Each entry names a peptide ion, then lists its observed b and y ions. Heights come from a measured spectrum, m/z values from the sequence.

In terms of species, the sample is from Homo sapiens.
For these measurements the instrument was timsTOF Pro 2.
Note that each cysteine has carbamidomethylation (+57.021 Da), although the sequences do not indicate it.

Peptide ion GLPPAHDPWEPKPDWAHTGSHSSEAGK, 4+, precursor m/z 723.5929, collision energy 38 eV
401.6881 631 y8++
549.2521 586 y11++
578.2780 406 y6
688.3413 556 b7
715.3369 511 y7
735.3239 999 y14++
783.8502 398 y15++
785.3940 323 b8
802.3690 526 y8
859.3904 593 y9
896.4241 368 y17++
897.9335 631 b16++
960.4381 481 y10
1089.0135 691 b20++
1100.5160 541 b10
1102.5115 654 y20++
1168.5342 150 y12
1354.6134 158 y13

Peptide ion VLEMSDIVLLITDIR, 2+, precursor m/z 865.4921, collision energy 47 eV
403.2299 965 y3
942.5983 348 y8
1170.7092 427 y10
1257.7413 999 y11
1388.7817 528 y12
1517.8243 494 y13

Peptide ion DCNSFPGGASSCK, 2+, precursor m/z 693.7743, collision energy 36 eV
276.0649 540 b2
307.1435 290 y2
390.1078 190 b3
394.1755 211 y3
477.1398 308 b4
481.2075 354 y4
552.2446 172 y5
609.2661 193 y6
624.2083 244 b5
666.2875 473 y7
721.2610 215 b6
763.3403 999 y8
910.4088 283 y9
997.4407 168 y10
1080.4052 125 b11
1111.4836 68 y11

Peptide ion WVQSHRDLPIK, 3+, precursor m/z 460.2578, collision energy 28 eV
357.2496 938 y3
470.3337 425 y4
483.2800 533 y8++
511.7620 614 b8++
547.3093 736 y9++
596.8435 790 y10++
741.4617 419 y6
878.5207 338 y7
909.4326 371 b7
965.5527 257 y8
1022.5167 155 b8
1119.5695 999 b9